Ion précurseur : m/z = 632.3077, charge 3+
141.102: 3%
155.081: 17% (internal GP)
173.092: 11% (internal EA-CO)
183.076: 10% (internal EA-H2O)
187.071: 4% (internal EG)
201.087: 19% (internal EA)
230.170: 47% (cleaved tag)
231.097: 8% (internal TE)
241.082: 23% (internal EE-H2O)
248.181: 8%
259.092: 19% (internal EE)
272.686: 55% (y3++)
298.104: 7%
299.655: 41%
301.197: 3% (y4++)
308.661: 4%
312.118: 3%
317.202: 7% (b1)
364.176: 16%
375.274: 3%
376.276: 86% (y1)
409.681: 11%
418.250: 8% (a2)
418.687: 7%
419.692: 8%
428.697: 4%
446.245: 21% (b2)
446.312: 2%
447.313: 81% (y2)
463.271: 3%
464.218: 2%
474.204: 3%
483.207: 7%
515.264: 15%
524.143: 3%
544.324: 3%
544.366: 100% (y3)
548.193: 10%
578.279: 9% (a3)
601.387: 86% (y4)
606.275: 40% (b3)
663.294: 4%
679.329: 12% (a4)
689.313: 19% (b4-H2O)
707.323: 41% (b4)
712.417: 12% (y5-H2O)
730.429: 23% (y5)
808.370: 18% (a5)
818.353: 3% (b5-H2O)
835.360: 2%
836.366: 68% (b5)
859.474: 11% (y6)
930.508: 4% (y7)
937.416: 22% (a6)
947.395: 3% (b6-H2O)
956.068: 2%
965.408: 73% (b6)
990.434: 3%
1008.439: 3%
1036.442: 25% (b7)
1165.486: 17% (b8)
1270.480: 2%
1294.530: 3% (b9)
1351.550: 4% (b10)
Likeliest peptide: [TMT6plex]-SEC[Carbamidomethyl]TEEAEEGPAK[TMT6plex] (99%)
Modified residues: a TMT 6/10/11-plex tag on the N-terminus, carbamidomethylation on C3 and a TMT 6/10/11-plex tag on K13 | Chemical formula: C72[13C]8H129N17[15N]2O31S | Monoisotopic mass: 1893.9032 Da | Intensity explained: 85% | Source protein: Nuclear receptor corepressor 2 (NCOR2, Q9Y618) | Position in protein: 864-876 | Precursor neutral mass: 1893.901 Da | Order not fixed by the main ion series: none

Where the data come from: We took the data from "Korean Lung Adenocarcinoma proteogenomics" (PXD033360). The origin of the sample is Homo sapiens. Experimental condition: material: lung tissue; clinical group: never-smoker lung adenocarcinoma without EGFR or ALK alteration; extract: tryptic peptides, high-pH reversed-phase fraction, global proteome; fraction: 22. Digested with trypsin. The fragmentation method was HCD, and the measurements were made on Q Exactive.